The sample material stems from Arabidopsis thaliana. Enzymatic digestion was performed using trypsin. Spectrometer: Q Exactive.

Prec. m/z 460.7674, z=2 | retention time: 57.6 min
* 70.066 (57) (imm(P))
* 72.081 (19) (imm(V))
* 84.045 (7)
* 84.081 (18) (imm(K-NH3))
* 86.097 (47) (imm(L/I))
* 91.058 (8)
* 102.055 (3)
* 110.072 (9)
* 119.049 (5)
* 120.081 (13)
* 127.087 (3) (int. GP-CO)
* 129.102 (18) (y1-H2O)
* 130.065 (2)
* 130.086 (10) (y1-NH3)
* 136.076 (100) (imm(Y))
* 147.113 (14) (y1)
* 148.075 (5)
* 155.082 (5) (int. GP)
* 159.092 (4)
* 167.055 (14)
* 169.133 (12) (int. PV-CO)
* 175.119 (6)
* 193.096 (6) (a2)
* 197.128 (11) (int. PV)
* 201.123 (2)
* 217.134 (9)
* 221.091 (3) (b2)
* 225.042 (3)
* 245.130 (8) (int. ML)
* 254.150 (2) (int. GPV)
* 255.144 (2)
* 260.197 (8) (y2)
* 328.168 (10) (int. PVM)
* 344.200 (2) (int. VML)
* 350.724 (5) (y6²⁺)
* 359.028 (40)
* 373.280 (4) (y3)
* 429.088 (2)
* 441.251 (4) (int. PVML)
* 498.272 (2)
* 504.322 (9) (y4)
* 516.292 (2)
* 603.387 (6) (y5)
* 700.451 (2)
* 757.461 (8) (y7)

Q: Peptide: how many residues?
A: 8 residues.

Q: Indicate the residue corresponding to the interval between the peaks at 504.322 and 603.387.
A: A difference of 99.065 is observed; it matches valine (V), residue mass 99.068.

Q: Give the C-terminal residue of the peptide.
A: Residue: lysine (K).

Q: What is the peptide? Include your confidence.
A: YGPVMLLK, probability 99%

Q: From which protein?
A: Cytochrome P450 71B26 (CYP71B26, Q9LTL0), residues 62 to 69 (not unique: other genes encoding it, 21).

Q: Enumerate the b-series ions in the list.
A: b2.